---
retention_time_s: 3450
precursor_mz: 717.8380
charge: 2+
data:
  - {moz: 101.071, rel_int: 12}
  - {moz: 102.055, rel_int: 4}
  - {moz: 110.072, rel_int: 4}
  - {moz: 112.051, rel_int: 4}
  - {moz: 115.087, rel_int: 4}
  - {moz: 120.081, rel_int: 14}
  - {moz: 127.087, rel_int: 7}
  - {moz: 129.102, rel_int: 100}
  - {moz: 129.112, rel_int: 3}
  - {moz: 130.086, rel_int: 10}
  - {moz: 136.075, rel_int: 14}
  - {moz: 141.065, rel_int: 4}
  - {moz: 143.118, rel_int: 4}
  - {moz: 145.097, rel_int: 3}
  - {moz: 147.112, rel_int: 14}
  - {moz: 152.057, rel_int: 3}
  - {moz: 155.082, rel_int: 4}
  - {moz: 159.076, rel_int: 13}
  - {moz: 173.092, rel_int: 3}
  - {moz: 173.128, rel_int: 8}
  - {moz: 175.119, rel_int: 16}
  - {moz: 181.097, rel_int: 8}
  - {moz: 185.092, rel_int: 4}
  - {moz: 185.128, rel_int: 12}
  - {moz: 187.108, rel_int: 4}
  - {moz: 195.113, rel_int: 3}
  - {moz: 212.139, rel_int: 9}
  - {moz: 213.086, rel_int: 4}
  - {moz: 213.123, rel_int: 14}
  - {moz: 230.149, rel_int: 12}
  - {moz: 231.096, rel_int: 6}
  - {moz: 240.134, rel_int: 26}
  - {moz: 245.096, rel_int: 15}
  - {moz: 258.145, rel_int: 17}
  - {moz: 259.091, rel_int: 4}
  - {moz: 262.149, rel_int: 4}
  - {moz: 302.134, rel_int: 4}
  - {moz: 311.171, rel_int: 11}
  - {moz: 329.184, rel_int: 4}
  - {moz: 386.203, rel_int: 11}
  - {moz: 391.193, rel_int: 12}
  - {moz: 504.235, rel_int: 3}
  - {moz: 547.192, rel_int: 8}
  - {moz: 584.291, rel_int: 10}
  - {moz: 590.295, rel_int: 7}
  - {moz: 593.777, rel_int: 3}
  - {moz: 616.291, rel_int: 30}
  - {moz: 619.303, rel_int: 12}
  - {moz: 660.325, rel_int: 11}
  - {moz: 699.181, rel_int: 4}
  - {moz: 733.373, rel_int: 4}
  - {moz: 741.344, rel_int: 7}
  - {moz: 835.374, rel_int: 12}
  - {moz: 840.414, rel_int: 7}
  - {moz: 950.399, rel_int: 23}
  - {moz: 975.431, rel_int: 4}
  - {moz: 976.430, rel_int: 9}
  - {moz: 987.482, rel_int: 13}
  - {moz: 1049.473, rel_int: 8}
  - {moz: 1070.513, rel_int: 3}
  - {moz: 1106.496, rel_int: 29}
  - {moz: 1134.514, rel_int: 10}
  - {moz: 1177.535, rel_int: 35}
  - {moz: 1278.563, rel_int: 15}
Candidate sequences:
#1 (cam)-VTAGVDTDIDESR - 70%
Peak assignments:
  129.102 a1
  1177.535 y11
  1106.496 y10
  240.134 b2-H2O
  950.399 y8
  258.145 b2
  175.119 y1
  230.149 a2
  391.193 y3
  619.303 y5
  835.374 y7
  311.171 b3-H2O
  386.203 b4
  1049.473 y9
  102.055 Imm-E
  329.184 b3
  155.082 internal-TA-H2O
  262.149 y2
  129.112 Imm-R
  173.092 internal-TA
  145.097 internal-TA-CO

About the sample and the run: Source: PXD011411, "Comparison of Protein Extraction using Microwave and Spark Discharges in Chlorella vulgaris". The sample analysed here came from Chlorella vulgaris. Sample details: material: whole cells; treatment: spark discharge; extract: pellet; time: directly processed. The proteins underwent trypsin digestion. Recorded with HCD fragmentation (instrument: Q Exactive).